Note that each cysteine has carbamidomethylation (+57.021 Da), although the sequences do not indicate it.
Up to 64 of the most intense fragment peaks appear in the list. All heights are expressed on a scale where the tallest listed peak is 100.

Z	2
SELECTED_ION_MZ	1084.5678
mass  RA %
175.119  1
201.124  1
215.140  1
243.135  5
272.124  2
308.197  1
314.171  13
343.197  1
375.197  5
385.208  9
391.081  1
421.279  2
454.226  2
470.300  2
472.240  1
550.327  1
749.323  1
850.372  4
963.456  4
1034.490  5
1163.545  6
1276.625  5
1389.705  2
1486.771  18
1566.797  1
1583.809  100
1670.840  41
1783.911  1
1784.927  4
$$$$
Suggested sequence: LEAAISPPIIEALTQMDAER, 0.99
Modified residues: none
Calculated mass: 2167.1195 Da
Error: +0.7 ppm
Share of listed intensity explained: 96%
Taxon: Trichoplusia ni
Annotation: y14 (1583.809); y15 (1670.840); y13 (1486.771); b3 (314.171); b4 (385.208); y10 (1163.545); y9 (1034.490); y3 (375.197); y11 (1276.625); b2 (243.135); y7 (850.372); y8 (963.456); int. PPII (421.279); int. EAA (272.124); y12 (1389.705); int. LTQ (343.197); y16 (1783.911); int. PPI (308.197); int. IS (201.124); a2 (215.140); y6 (749.323); y1 (175.119); int. PPIIE (550.327); y14-NH3 (1566.797)

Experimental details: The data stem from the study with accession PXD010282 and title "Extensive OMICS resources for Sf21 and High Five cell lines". Species listed for the study: Spodoptera frugiperda and Trichoplusia ni. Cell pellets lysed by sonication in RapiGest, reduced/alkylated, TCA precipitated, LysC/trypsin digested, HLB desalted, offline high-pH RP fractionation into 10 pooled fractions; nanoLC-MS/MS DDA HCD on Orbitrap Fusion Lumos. Sample details: strain: High Five; material: cells; extract: tryptic peptides, high pH reversed-phase prefractionated; method: MaxQuant Andromeda peak list, HCD FTMS. Proteins were digested with trypsin. Processing: isotope clusters collapsed and converted to charge 1; other peaks left as measured.